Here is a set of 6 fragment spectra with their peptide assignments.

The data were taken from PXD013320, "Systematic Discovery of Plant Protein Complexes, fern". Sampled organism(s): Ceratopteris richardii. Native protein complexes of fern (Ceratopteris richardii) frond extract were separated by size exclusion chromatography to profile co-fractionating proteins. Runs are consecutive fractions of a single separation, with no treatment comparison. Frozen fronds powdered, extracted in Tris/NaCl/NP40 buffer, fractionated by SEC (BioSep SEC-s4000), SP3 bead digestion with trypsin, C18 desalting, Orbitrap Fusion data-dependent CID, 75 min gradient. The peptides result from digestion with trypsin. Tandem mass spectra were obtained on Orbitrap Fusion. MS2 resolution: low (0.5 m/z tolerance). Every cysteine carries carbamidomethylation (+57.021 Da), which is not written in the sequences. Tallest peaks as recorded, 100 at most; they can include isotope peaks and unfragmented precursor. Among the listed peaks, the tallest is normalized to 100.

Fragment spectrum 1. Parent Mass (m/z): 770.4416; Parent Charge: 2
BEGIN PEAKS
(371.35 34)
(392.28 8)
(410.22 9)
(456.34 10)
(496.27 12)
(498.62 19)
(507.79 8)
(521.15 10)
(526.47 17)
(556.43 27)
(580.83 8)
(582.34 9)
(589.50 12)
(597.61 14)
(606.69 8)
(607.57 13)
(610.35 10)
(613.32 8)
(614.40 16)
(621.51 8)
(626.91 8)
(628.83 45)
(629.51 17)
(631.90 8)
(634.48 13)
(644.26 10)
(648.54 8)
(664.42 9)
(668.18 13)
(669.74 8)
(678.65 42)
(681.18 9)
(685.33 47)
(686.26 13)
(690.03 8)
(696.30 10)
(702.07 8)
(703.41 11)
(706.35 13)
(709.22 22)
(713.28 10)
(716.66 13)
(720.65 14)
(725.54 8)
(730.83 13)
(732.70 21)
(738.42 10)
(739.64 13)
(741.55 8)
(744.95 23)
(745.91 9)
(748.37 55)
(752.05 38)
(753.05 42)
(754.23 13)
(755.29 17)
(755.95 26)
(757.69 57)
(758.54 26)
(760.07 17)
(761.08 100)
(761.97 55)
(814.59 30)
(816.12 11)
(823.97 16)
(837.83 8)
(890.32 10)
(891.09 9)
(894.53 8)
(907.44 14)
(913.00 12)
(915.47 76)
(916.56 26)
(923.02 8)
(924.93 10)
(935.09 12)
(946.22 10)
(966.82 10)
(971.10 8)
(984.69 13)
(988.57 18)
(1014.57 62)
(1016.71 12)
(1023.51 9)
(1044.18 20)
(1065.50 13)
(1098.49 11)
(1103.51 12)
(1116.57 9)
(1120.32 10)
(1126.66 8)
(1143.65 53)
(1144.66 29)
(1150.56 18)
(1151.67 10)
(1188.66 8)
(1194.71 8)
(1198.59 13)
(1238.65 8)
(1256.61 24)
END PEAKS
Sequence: ALVLEVTEEGKPVR
Confidence: firm
Mods: none
Elemental formula: C68H118N18O22
Theoretical neutral mass: 1538.8668 Da
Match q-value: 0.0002
Marked peaks:
m/z 371.35: y3
m/z 556.43: y5
m/z 685.33: y6
m/z 814.59: y7
m/z 915.47: y8
m/z 1014.57: y9
m/z 1143.65: y10
m/z 1256.61: y11
m/z 628.83: y11++
m/z 678.65: y12++
m/z 526.47: b5
m/z 984.69: b9
m/z 1126.66: y10-NH3
m/z 1023.51: b10-H2O
m/z 761.08: precursor-H2O++
m/z 686.26: y6 M+1
m/z 916.56: y8 M+1
m/z 1144.66: y10 M+1

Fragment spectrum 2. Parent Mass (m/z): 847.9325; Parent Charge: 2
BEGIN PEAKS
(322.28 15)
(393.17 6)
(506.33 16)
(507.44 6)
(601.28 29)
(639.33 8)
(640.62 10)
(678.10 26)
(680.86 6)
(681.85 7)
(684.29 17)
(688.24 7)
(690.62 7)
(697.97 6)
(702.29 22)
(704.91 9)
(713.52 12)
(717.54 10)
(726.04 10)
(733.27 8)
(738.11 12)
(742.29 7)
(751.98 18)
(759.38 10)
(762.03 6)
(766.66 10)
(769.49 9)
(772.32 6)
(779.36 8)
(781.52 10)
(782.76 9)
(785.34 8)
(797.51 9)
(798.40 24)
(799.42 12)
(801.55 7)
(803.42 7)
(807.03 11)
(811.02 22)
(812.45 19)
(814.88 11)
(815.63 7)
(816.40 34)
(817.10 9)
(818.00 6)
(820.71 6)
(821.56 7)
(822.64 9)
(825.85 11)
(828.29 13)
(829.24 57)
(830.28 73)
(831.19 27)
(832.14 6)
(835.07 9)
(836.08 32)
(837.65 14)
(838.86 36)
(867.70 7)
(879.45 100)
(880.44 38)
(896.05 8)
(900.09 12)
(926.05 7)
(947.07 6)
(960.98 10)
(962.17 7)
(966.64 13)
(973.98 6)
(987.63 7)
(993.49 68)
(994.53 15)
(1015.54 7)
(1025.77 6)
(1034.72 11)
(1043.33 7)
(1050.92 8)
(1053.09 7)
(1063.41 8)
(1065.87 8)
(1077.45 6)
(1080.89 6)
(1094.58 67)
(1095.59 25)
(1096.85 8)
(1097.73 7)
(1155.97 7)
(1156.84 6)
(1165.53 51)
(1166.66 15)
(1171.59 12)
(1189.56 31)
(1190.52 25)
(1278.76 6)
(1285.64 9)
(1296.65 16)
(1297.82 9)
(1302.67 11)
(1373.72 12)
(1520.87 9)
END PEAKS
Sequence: GVIEMATNPFELAFR
Confidence: firm
Mods: none
Elemental formula: C77H119N19O22S
Theoretical neutral mass: 1693.8498 Da
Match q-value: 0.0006
Organism: Ceratopteris richardii
Marked peaks:
m/z 322.28: y2
m/z 393.17: y3
m/z 506.33: y4
m/z 879.45: y7
m/z 993.49: y8
m/z 1094.58: y9
m/z 1165.53: y10
m/z 1296.65: y11
m/z 713.52: y12++
m/z 601.28: b6
m/z 702.29: b7
m/z 816.40: b8
m/z 1189.56: b11
m/z 1302.67: b12
m/z 1373.72: b13
m/z 1077.45: y9-NH3
m/z 1278.76: y11-H2O
m/z 684.29: b7-H2O
m/z 798.40: b8-H2O
m/z 1171.59: b11-H2O
m/z 1285.64: b12-NH3
m/z 838.86: precursor-H2O++
m/z 507.44: y4 M+1
m/z 799.42: b8-H2O M+1
m/z 880.44: y7 M+1
m/z 994.53: y8 M+1
m/z 1095.59: y9 M+1
m/z 1166.66: y10 M+1
m/z 1190.52: b11 M+1
m/z 1297.82: y11 M+1

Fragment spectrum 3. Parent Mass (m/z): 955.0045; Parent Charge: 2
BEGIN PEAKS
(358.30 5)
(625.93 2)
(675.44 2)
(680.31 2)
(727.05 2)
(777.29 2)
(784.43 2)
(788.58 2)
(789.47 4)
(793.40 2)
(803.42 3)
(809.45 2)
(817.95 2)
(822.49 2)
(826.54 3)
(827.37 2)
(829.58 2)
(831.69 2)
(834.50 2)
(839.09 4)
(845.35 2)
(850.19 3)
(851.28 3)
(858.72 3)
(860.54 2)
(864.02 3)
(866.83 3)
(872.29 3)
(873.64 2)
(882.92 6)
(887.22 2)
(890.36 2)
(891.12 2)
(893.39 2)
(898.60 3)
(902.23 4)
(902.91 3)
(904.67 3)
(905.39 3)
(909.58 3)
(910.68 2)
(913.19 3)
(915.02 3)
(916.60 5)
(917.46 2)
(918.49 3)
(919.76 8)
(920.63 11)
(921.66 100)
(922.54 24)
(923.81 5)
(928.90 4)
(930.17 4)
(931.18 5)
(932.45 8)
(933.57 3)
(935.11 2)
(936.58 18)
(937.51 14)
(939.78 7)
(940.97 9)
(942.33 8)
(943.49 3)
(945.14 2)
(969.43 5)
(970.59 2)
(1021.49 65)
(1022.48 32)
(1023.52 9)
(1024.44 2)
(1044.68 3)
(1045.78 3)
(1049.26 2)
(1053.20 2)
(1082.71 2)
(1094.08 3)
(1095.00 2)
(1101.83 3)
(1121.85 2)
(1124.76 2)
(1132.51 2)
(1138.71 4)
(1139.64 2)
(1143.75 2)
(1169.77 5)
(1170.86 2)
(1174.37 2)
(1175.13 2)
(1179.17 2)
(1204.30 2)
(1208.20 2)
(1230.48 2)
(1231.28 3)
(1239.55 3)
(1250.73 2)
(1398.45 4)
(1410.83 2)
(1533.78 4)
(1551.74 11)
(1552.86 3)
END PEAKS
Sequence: SGPEQQLSLADLGAALPGGK
Confidence: good
Mods: none
Elemental formula: C82H137N23O29
Theoretical neutral mass: 1907.9953 Da
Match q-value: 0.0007
Organism: Ceratopteris richardii
Marked peaks:
m/z 358.30: y4
m/z 898.60: y10
m/z 1169.77: y13
m/z 1239.55: b12
m/z 1551.74: b16
m/z 809.45: b8-H2O
m/z 1533.78: b16-H2O
m/z 1170.86: y13 M+1
m/z 1552.86: b16 M+1

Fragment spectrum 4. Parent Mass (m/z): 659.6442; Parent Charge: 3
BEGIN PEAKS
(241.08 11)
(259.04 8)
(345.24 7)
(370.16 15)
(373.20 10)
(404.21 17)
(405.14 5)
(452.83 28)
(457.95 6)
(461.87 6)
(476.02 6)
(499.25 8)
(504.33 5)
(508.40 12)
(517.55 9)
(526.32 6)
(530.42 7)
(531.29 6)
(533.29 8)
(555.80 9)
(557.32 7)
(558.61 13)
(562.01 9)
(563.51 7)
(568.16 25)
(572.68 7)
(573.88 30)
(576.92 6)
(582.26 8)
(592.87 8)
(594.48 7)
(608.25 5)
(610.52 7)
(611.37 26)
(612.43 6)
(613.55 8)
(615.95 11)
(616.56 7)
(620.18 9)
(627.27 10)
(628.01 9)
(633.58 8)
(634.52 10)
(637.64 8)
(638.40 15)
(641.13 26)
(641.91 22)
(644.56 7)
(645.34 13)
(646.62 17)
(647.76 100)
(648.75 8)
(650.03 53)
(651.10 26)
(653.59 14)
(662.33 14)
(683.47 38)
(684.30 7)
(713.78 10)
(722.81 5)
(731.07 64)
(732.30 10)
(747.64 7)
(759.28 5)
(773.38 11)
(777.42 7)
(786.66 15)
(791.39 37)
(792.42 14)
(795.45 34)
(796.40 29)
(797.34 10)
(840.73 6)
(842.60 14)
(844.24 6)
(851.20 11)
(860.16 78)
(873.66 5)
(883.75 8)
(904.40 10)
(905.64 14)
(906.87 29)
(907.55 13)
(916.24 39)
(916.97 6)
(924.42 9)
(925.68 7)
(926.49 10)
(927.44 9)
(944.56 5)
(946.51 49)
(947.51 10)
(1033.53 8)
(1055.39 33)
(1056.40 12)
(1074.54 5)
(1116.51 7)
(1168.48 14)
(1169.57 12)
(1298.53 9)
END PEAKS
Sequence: EEEEGKLEEIEEEKEK
Confidence: firm
Mods: none
Elemental formula: C82H133N19O37
Theoretical neutral mass: 1975.9110 Da
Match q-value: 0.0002
Marked peaks:
m/z 404.21: y3
m/z 533.29: y4
m/z 662.33: y5
m/z 791.39: y6
m/z 904.40: y7
m/z 452.83: y7++
m/z 1033.53: y8
m/z 517.55: y8++
m/z 582.26: y9++
m/z 638.40: y10++
m/z 731.07: y12++
m/z 795.45: y13++
m/z 860.16: y14++
m/z 573.88: y14+++
m/z 924.42: y15++
m/z 259.04: b2
m/z 944.56: b8
m/z 722.81: b12++
m/z 916.24: b15++
m/z 645.34: y5-NH3
m/z 773.38: y6-H2O
m/z 241.08: b2-H2O
m/z 370.16: b3-H2O
m/z 499.25: b4-H2O
m/z 1168.48: b10-H2O
m/z 842.60: b14-H2O++
m/z 405.14: y3 M+1
m/z 792.42: y6 M+1
m/z 1169.57: b10-H2O M+1

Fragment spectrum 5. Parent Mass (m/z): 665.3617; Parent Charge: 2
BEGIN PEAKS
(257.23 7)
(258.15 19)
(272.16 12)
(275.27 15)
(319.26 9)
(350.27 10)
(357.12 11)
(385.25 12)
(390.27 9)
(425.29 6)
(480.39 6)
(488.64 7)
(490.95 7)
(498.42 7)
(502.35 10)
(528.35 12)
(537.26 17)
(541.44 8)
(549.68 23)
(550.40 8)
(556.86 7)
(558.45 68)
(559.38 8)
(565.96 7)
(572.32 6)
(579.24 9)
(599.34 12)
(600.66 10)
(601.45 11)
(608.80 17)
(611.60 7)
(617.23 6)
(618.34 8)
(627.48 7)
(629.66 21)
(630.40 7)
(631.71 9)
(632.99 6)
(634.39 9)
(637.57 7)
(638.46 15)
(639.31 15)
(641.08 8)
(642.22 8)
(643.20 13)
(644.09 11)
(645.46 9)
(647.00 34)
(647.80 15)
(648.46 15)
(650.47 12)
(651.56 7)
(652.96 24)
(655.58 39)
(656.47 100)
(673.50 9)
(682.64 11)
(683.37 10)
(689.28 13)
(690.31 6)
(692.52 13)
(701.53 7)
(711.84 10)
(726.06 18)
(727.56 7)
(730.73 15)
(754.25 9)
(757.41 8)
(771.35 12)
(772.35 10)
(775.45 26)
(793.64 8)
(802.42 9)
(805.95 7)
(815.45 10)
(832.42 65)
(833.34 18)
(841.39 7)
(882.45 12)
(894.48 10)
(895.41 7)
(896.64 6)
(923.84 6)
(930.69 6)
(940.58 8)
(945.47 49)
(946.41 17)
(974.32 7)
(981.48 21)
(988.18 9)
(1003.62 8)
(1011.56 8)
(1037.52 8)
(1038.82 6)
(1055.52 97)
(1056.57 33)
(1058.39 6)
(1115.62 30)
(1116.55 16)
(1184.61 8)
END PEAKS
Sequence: TIGLIGHTFDQK
Confidence: firm
Mods: none
Elemental formula: C60H96N16O18
Theoretical neutral mass: 1328.7089 Da
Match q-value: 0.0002
Marked peaks:
m/z 275.27: y2
m/z 390.27: y3
m/z 537.26: y4
m/z 638.46: y5
m/z 832.42: y7
m/z 945.47: y8
m/z 1115.62: y10
m/z 558.45: y10++
m/z 272.16: b3
m/z 385.25: b4
m/z 498.42: b5
m/z 692.52: b7
m/z 940.58: b9
m/z 1055.52: b10
m/z 257.23: y2-H2O
m/z 258.15: y2-NH3
m/z 757.41: y6-H2O
m/z 480.39: b5-H2O
m/z 1037.52: b10-H2O
m/z 775.45: y6 or b8-H2O
m/z 656.47: precursor-H2O++
m/z 833.34: y7 M+1
m/z 946.41: y8 M+1
m/z 1056.57: b10 M+1
m/z 1116.55: y10 M+1

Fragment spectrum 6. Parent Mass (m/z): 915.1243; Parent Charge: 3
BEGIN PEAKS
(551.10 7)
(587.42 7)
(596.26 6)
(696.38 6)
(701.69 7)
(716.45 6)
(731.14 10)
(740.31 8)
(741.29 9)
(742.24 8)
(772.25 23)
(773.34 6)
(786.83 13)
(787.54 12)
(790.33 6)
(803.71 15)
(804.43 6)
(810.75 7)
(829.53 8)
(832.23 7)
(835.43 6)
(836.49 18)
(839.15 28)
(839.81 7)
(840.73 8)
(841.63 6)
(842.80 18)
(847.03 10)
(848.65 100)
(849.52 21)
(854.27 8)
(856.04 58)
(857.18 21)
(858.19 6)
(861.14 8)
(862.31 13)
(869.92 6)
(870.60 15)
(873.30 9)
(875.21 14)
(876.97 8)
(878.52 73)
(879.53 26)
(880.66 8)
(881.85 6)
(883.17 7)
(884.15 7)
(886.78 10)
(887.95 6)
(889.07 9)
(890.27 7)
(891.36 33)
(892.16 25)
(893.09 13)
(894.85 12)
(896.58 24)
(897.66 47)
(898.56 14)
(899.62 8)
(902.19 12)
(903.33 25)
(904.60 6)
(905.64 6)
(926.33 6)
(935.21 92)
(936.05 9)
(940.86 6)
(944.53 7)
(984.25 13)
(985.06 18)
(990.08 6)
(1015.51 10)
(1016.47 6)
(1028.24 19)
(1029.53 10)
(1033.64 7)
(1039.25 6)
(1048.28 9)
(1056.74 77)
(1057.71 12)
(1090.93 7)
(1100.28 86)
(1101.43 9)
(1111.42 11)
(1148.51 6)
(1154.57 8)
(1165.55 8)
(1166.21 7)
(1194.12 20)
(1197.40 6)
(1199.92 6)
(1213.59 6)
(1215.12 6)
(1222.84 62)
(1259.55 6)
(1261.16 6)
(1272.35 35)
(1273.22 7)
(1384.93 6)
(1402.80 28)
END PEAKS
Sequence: TVVGGMSGSVSAPGGFLQGGGHSPLSPFR
Confidence: firm
Mods: none
Elemental formula: C120H187N35O37S
Theoretical neutral mass: 2742.3548 Da
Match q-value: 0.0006
Organism: Ceratopteris richardii
Marked peaks:
m/z 716.45: y6
m/z 1111.42: y11
m/z 856.04: y17++
m/z 891.36: y18++
m/z 935.21: y19++
m/z 1028.24: y21++
m/z 1056.74: y22++
m/z 1100.28: y23++
m/z 1165.55: y24++
m/z 1194.12: y25++
m/z 1222.84: y26++
m/z 1272.35: y27++
m/z 848.65: y27+++
m/z 1033.64: b12
m/z 696.38: b16++
m/z 944.53: b11-H2O
m/z 1015.51: b12-H2O
m/z 836.49: b19-H2O++
m/z 1016.47: b12-H2O M+1